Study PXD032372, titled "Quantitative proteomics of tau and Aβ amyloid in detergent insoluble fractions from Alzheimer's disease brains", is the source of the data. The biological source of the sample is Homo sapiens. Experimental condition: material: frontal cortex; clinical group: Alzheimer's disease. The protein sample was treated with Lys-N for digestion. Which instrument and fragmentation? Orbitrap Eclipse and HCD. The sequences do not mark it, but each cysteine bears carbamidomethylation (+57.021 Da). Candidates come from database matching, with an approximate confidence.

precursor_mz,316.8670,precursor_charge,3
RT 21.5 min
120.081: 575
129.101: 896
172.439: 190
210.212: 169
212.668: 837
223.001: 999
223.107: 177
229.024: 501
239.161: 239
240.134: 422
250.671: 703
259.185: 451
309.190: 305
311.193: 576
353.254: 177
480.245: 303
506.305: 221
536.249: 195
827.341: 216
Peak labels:
* 120.081 = imm F
* 129.101 = b2++
* 223.107 = y2
* 311.193 = p-NH3+++
* 353.254 = b3-NH3
* 480.245 = y4
Candidate: KKLVEKFG, probability 0.90
Modified residues: none | Backbone bonds with an ion: 3 of 7 | Species: Homo sapiens